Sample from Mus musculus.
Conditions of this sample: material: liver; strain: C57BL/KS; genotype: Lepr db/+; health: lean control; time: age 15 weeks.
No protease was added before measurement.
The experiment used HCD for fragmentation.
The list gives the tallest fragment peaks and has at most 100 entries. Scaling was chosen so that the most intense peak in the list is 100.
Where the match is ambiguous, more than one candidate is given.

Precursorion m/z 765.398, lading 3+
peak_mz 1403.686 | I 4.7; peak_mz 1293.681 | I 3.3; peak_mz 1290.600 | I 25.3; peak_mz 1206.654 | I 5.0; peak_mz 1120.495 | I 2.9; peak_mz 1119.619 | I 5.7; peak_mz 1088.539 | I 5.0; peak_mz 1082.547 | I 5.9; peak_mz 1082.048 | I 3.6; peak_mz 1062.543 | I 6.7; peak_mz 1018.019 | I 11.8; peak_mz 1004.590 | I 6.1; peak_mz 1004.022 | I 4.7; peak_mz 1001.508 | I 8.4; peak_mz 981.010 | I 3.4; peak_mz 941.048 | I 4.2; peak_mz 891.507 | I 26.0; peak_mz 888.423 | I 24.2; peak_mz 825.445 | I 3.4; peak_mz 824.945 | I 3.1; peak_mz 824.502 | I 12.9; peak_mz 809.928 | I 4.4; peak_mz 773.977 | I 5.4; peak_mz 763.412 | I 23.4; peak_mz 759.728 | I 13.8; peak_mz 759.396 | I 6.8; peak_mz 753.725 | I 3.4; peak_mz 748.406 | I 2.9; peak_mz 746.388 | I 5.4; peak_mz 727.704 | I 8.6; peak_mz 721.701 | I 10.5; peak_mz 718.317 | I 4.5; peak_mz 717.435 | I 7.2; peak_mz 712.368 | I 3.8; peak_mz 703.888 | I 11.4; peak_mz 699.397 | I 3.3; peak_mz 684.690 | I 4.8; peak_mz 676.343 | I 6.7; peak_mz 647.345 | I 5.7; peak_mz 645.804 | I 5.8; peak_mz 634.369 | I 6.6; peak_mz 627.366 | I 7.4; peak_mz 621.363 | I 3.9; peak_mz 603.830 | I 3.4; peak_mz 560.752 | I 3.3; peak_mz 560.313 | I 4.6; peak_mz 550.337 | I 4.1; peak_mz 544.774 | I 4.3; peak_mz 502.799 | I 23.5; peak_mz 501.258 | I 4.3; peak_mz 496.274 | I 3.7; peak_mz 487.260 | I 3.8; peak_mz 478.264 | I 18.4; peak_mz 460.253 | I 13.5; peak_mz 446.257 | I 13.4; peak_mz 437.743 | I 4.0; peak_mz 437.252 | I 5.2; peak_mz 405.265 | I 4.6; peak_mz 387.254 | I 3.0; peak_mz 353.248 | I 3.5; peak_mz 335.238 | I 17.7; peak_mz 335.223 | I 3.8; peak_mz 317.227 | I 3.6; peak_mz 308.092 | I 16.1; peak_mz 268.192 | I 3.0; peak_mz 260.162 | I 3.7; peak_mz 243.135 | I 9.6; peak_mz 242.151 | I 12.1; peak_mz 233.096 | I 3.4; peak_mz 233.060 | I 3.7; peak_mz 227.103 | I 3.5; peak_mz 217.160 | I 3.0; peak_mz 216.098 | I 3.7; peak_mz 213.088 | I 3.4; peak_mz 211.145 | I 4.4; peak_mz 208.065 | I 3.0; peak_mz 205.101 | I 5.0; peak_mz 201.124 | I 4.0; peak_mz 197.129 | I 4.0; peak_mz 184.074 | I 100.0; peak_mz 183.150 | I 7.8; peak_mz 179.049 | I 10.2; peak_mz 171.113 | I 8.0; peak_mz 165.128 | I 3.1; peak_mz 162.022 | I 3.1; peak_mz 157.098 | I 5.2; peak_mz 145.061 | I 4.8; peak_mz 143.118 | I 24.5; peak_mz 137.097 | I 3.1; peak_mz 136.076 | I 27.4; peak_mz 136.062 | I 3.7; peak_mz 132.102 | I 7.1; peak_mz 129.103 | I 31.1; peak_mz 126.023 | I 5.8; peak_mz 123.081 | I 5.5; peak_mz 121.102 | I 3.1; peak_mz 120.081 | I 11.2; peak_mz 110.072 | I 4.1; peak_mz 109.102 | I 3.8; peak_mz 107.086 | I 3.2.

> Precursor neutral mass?
2293.172 Da, calculated as (m/z − 1.00728) × 3.

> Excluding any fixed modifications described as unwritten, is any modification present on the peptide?
No, none.

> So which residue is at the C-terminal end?
L/I, that is, leucine or isoleucine.

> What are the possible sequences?
GLYGREPDLSSDIKERFAQL
Estimated probability: 99%

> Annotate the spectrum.
120.081 [Imm-F], 132.102 [y1], 136.076 [Imm-Y], 143.118 [a2], 171.113 [b2], 201.124 [int(LS)], 213.088 [int(PD)], 227.103 [int(EP)], 242.151 [y2-H2O], 243.135 [y2-NH3], 260.162 [y2], 437.252 [y7-H2O^2], 437.743 [y7-NH3^2], 446.257 [y7^2], 460.253 [y4-H2O], 478.264 [y4], 501.258 [b9^2], 502.799 [y8^2], 544.774 [b10^2], 560.313 [y9^2], 603.830 [y10^2], 634.369 [y5], 645.804 [b12^2], 647.345 [y11^2], 676.343 [b6], 703.888 [y12^2], 746.388 [y6-NH3], 759.396 [prec-H2O^3], 759.728 [prec-NH3^3], 763.412 [y6], 809.928 [y14^2], 888.423 [b8], 891.507 [y7], 981.010 [y17^2], 1001.508 [b9], 1004.590 [y8], 1018.019 [b18^2], 1062.543 [y18^2], 1082.048 [b19^2], 1082.547 [b19^2 isotope], 1088.539 [b10], 1119.619 [y9], 1206.654 [y10], 1290.600 [b12], 1293.681 [y11], 1403.686 [b13]

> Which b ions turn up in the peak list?
b2, b6, b8, b9, b10, b12, b13, b18 and b19.

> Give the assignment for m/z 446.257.
It is y7^2 at m/z 446.257: the last 7 residues (KERFAQL), charge 2+.